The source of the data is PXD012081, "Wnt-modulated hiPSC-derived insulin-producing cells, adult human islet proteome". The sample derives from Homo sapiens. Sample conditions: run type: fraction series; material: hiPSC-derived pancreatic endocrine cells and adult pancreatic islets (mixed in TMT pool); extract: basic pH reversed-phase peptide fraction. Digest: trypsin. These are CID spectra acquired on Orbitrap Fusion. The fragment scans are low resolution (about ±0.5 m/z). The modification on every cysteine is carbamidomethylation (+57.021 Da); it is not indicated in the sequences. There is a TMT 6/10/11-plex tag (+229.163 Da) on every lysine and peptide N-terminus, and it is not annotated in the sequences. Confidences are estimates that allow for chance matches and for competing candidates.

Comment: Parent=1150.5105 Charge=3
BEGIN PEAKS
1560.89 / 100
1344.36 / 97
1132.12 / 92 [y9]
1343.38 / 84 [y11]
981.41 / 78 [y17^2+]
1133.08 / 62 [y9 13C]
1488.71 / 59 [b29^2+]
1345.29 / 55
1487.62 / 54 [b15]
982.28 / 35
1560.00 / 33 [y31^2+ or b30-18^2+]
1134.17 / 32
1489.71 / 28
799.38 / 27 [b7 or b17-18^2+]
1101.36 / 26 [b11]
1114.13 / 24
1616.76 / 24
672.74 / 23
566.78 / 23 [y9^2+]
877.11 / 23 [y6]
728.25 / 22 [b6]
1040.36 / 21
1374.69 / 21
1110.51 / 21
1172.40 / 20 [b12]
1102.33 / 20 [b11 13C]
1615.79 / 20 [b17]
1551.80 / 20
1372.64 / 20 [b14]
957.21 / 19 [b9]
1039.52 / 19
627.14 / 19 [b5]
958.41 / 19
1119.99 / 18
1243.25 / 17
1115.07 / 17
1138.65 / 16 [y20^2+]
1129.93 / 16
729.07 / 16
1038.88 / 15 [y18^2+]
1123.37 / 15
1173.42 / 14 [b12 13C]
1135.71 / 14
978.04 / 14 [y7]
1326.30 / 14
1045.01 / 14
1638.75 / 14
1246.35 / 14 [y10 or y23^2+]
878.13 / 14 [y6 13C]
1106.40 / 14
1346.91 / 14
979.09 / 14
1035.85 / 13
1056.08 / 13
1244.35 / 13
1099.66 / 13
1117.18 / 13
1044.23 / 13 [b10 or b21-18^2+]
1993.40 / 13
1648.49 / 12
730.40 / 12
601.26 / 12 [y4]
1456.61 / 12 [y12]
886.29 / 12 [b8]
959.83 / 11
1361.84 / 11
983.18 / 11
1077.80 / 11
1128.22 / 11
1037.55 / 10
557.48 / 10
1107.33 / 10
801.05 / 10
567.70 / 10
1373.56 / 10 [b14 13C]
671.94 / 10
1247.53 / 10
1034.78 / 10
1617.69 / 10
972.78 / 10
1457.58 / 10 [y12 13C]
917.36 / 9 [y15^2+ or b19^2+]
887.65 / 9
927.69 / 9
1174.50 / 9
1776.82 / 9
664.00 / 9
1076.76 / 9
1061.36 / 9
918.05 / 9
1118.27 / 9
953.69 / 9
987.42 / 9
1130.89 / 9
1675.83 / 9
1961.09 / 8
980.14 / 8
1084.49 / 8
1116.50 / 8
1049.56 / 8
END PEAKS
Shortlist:
* TPGAATASASGAAEDGACGCLPNPGTFEECHR picked at isotope +1	80%
* TPGAATASASGAAEDGACGCLPN[+0.9840]PGTFEECHR	10%
The extra dalton could be deamidation or an isotope peak.
Protein match: Mitochondrial import receptor subunit TOM40 homolog (TOMM40, O96008) | Observed mass: 3448.510 Da (M+1 peak)